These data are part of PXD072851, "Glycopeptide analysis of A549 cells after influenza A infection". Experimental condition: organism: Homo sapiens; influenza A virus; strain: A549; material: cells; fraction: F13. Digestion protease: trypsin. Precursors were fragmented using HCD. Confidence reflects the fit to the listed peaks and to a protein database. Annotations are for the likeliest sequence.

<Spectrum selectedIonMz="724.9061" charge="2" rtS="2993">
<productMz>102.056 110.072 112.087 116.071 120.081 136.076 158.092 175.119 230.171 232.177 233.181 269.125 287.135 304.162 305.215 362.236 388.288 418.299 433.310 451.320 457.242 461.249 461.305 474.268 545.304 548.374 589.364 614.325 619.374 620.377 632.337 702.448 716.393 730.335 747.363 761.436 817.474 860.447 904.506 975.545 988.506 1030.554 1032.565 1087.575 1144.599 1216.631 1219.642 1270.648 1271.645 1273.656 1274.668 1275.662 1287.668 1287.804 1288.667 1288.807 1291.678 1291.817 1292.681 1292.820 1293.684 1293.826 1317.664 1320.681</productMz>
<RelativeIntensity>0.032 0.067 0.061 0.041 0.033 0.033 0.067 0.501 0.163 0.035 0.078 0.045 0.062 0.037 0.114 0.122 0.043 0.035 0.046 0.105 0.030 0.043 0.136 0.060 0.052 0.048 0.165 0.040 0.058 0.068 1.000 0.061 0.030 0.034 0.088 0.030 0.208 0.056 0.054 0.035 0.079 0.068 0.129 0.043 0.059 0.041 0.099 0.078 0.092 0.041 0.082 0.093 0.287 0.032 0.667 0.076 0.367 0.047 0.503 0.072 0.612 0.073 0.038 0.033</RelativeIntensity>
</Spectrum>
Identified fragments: y1 (175.119), y2 (304.162), y4 (474.268), y5 (545.304), y6 (632.337), y7 (747.363), y8 (860.447), y9 (988.506), y10 (1087.575), b1 (362.236), b2 (461.305), b3 (589.364), b4 (702.448), b5 (817.474), b6 (904.506), b7 (975.545), b8 (1032.565), y1-NH3 (158.092), y2-NH3 (287.135), y4-NH3 (457.242), y6-H2O (614.325), y7-NH3 (730.335), a2 (433.310), precursor-NH3^2+ (716.393), immonium E (102.056), immonium R-NH3 (112.087), intact tag (305.215)
Match: (tmtpro)-GVQLDSAGLER (high)
Chemical formula: C55[13C]7H106N16[15N]2O21
Bonds covered: 10 of 10
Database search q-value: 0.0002
Species: Homo sapiens
Measured neutral mass: 1447.798 Da
Order not shown by the fragments: none